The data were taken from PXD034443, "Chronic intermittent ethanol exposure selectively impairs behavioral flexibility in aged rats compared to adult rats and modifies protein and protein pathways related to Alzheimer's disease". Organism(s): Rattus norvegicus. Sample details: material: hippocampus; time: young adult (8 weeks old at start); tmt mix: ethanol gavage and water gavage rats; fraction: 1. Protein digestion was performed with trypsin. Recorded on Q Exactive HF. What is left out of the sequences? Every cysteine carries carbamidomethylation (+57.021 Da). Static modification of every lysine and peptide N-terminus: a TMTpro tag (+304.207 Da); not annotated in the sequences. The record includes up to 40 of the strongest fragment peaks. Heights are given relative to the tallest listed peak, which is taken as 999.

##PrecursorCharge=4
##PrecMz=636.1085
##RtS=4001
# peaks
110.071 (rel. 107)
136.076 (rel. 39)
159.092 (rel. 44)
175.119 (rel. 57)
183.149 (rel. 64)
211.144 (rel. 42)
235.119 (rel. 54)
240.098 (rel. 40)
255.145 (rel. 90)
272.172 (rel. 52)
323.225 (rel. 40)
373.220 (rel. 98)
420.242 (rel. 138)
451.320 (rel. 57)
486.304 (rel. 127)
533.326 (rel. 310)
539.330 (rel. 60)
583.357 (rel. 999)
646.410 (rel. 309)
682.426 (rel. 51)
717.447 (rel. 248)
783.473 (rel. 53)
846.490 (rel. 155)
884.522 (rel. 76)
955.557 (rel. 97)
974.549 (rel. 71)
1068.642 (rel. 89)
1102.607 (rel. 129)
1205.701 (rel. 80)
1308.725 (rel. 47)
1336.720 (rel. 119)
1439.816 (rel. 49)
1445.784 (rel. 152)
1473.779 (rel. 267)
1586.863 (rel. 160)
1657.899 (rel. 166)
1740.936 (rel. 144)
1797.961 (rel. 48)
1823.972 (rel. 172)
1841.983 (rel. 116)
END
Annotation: [(175.119, "y1 +R"), (272.172, "y2 +P"), (373.220, "y3 +T"), (486.304, "y4 +L"), (583.357, "y5 +P"), (682.426, "y6 +V"), (783.473, "y7 +T"), (884.522, "y8 +T"), (955.557, "y9 +A"), (1068.642, "y10 +L"), (1205.701, "y11 +H"), (1439.816, "y13 +PH"), (420.242, "b1 +D"), (533.326, "b2 +L"), (646.410, "b3 +L"), (717.447, "b4 +A"), (846.490, "b5 +E"), (974.549, "b6 +Q"), (1102.607, "b7 +Q"), (1336.720, "b9 +PH"), (1473.779, "b10 +H"), (1586.863, "b11 +L"), (1657.899, "b12 +A"), (255.145, "y2-NH3"), (1740.936, "b13-H2O"), (1841.983, "b14-H2O"), (1308.725, "a9"), (1445.784, "a10"), (183.149, "int. PL-CO"), (211.144, "int. PL"), (235.119, "int. PH"), (110.071, "imm(H)")]
Interpretation: DLLAEQQPHHLATTVPLTPR
Certainty: 99%
Runners-up: none
Formula: C107[13C]7H186N30[15N]2O33; Bond coverage: 18 of 19; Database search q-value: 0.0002; Protein: Endonuclease/exonuclease/phosphatase family domain-containing protein 1 (Eepd1, Q5XI74); Measured neutral mass: 2540.405 Da; Order taken from the database: P8-H9